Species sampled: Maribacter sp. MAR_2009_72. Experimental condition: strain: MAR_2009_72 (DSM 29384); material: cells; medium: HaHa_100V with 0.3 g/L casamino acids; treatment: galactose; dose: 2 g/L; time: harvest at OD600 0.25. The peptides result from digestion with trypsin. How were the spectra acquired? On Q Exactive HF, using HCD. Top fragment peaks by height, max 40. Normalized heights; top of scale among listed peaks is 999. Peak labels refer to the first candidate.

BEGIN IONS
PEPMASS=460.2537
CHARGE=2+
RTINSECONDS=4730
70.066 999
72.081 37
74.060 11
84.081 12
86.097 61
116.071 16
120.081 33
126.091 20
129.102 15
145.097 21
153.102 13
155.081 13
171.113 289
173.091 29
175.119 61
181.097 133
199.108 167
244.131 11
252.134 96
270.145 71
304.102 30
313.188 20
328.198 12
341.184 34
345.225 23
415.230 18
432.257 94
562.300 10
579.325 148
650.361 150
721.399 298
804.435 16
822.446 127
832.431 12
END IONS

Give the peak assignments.
| m/z | ion |
|---|---|
| 175.119 | y1 |
| 345.225 | y3 |
| 432.257 | y4 |
| 579.325 | y5 |
| 650.361 | y6 |
| 721.399 | y7 |
| 822.446 | y8 |
| 199.108 | b2 |
| 270.145 | b3 |
| 341.184 | b4 |
| 328.198 | y3-NH3 |
| 415.230 | y4-NH3 |
| 562.300 | y5-NH3 |
| 804.435 | y8-H2O |
| 181.097 | b2-H2O |
| 252.134 | b3-H2O |
| 171.113 | a2 |
| 313.188 | a4 |
| 145.097 | int. TA-CO |
| 155.081 | int. TA-H2O |
| 173.091 | int. TA |
| 244.131 | int. TAA |
| 70.066 | immonium P |
| 74.060 | immonium T |
| 86.097 | immonium L/I |
| 120.081 | immonium F |

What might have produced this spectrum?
{"PTAAFSGLR": 0.99}

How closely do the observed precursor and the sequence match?
+0.6 ppm, based on a calculated m/z of 460.2534.

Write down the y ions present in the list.
y1, y3, y4, y5, y6, y7 and y8.

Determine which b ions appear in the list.
b2, b3 and b4.

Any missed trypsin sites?
No.